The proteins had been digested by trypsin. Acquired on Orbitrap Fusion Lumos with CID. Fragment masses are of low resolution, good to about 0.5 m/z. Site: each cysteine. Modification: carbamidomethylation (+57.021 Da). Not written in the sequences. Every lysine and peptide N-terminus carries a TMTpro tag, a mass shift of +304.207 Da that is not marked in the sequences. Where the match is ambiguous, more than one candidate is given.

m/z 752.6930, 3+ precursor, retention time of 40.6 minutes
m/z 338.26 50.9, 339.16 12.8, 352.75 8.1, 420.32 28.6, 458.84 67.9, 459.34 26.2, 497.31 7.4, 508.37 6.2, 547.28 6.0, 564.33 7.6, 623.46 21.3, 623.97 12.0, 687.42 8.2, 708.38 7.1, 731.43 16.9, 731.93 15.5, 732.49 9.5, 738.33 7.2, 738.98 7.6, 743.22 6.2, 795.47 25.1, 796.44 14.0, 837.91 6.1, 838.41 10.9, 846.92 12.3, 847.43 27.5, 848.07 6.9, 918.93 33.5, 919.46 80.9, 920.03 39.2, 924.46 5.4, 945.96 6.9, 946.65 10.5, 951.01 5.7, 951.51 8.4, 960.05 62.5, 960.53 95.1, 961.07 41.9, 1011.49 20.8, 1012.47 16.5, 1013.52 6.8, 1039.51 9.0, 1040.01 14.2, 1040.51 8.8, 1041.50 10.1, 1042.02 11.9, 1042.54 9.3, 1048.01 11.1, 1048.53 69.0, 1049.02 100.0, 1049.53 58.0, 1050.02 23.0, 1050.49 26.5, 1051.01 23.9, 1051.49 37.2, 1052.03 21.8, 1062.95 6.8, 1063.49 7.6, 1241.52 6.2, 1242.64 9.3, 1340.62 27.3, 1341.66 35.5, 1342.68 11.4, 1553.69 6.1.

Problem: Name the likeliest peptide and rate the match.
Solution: DGARPDVTESESGSPEYR
Reliability: 99%

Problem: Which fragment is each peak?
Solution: y2+ at 338.26 | y4+ at 564.33 | y6+ at 708.38 | y7+ at 795.47 | y8+ at 924.46 | y9+ at 1011.49 | y11+ at 1241.52 | y12+ at 1340.62 | y17++ at 918.93 | b1+ at 420.32 | b4++ at 352.75 | b6++ at 458.84 | b7++ at 508.37 | b9++ at 623.46 | b11++ at 731.43 | b14++ at 846.92 | b16++ at 960.05 | b17++ at 1041.50 | y4-NH3+ at 547.28 | y9-H2O++ at 497.31 | b4-NH3+ at 687.42 | b14-H2O++ at 837.91 | b16-H2O++ at 951.01 | y7+ isotope at 796.44 | y9+ isotope at 1012.47

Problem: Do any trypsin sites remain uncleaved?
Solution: None present.

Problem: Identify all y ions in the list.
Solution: y2, y4, y6, y7, y8, y9, y11, y12 and y17.

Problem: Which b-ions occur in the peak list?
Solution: b1, b4, b6, b7, b9, b11, b14, b16 and b17.

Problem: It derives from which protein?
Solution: Alkaline phosphatase, placental type (ALPP, P05187), residues 425 to 442; it is shared, with other genes numbering 1.